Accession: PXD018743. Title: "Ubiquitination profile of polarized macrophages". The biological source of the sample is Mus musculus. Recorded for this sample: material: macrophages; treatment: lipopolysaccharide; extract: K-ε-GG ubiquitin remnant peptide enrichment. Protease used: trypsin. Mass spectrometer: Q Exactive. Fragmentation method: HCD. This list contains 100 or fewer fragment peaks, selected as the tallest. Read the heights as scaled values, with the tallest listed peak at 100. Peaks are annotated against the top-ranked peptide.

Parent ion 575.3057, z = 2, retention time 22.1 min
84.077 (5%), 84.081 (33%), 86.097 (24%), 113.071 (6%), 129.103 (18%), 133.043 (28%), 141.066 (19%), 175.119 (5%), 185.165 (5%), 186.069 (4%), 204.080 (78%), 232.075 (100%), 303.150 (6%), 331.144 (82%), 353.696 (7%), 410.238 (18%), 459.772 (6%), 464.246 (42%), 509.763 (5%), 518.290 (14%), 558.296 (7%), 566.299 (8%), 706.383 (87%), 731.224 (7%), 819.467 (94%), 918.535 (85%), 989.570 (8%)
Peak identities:
175.119 → y1 +R
464.246 → y4 +TST
706.383 → y5 +K(gg)
353.696 → y5²⁺
819.467 → y6 +I
410.238 → y6²⁺
918.535 → y7 +V
459.772 → y7²⁺
989.570 → y8 +A
232.075 → b2 +C(cam)A
331.144 → b3 +V
133.043 → a1
204.080 → a2
303.150 → a3
566.299 → prec-H2O²⁺
86.097 → imm L/I
Shortlist:
#1 C(cam)AVIK(gg)TSTR (near certain)
Modifications: carbamidomethylation on C1 and a diglycine remnant of ubiquitin on K5 | Chemical formula: C46H84N16O16S | Monoisotopic mass: 1148.5972 Da | Precursor mass error: -0.3 ppm | Matched intensity: 84% | Protein match: 26S proteasome regulatory subunit 6A (Psmc3, O88685) | Taxon: Mus musculus | Measured neutral mass: 1148.597 Da | Stretches of unproven order: T6-T8